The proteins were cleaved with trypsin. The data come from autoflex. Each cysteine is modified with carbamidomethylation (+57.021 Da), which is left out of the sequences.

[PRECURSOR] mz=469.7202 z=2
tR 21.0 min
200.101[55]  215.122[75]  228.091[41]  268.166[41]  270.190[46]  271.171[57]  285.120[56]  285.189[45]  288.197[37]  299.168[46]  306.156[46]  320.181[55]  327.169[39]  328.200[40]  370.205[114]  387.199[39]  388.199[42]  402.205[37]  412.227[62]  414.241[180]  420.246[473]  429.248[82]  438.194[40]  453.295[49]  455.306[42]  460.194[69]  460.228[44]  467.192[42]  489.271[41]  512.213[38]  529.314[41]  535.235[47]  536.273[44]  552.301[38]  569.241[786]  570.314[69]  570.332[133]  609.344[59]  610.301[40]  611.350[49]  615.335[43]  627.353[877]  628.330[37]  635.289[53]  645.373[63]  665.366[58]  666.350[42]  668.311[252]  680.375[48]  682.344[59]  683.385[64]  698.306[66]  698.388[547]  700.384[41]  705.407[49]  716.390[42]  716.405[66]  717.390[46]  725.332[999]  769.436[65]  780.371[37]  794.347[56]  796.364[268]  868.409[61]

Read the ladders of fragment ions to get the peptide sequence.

Taking the precursor at m/z 469.7202 with its charge of 2+, we get a neutral mass of 937.426 Da.

y series read C-terminus first; origin at water plus a proton (19.018):
y2 288.197: +269.179 = perhaps L/I + R (order unknown)
y? 512.213: +224.016 = an open gap
y? 569.241: +57.028 = G
y? 668.311: +99.070 = V
y? 725.332: +57.021 = G
y? 796.364: +71.032 = A
From: last y ion; to: whole peptide (MH+); difference: 142.07 = a mass that would fit A + A

So far the sequence reads [142.07 Da]AGVG[224.016 Da][269.179 Da], with masses in place of the unread parts.

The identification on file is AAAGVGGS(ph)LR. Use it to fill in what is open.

Gap 142.07 -> AA (142.074)
Gap 224.016 -> GS(ph) (224.020)
Gap 269.179 -> LR (269.185)
Calculated mass 937.438 Da; observed 937.426 Da.

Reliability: 99%
Explained peaks:
y2 288.197
y4 512.213
y5 569.241
y5++ 285.120
y6 668.311
y7 725.332
y8 796.364
b5 370.205
y2-H2O 270.190
y2-NH3 271.171
y4-H3PO4 414.241
y6-H3PO4 570.332
y7-H3PO4 627.353
y8-H3PO4 698.388
y9-H3PO4 769.436
b9-H3PO4 666.350
internal-AAG 200.101
internal-AAGV 299.168